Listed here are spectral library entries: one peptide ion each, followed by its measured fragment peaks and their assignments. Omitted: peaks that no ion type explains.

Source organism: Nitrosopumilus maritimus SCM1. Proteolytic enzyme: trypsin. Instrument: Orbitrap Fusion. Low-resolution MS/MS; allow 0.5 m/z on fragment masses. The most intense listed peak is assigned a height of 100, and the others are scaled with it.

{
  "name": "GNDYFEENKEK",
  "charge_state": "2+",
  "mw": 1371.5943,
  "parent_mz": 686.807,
  "data": [[129.13,26,"y1-H2O"],[136.08,25,"Y immonium"],[147.14,14,"y1"],[155.06,14,"b2-NH3"],[172.06,33,"b2"],[270.06,18,"b3-NH3"],[276.18,12,"y2"],[287.10,51,"b3"],[404.27,20,"y3"],[422.18,30,"a4"],[518.34,22,"y4"],[601.35,12,"y9^2"],[630.33,13,"y5-NH3"],[647.35,28,"y5"],[776.39,54,"y6"],[777.44,27,"y6 isotope"],[923.49,100,"y7"],[924.42,53,"y7 isotope"],[1086.55,27,"y8"],[1087.58,20,"y8 isotope"],[1201.63,17,"y9"]]
}
Reliability: 99%

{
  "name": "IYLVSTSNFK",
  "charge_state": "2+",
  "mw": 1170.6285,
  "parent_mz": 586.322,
  "data": [[120.12,17,"F immonium"],[129.20,14,"y1-H2O"],[136.10,100,"Y immonium"],[147.13,22,"y1"],[249.19,49,"a2"],[277.20,46,"b2"],[390.22,21,"b3 or y3-H2O"],[495.30,17,"y4"],[576.37,16,"b5"],[683.43,29,"y6"],[684.33,11,"y6 isotope"],[782.44,44,"y7"],[783.47,14,"y7 isotope"],[878.51,11,"b8"],[895.51,46,"y8"],[896.54,23,"y8 isotope"],[1058.61,12,"y9"]]
}
Reliability: 99%

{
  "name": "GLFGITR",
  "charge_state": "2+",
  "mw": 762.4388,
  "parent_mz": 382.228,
  "data": [[86.19,32,"L/I immonium"],[120.13,88,"F immonium"],[143.14,88,"a2"],[158.08,3,"y1-NH3"],[171.17,14,"b2"],[175.13,16,"y1"],[259.18,12,"y2-NH3"],[276.18,10,"y2"],[297.21,4,"y5^2"],[318.27,3,"b3"],[373.24,3,"prec-H2O^2"],[389.31,13,"y3"],[390.34,2,"y3 isotope"],[428.32,2,"y4-H2O"],[429.32,4,"y4-NH3"],[446.36,100,"y4"],[447.36,18,"y4 isotope"],[576.38,5,"y5-NH3"],[577.36,2,"y5-NH3 isotope"],[593.39,83,"y5"],[594.40,26,"y5 isotope"]]
}
Reliability: 99%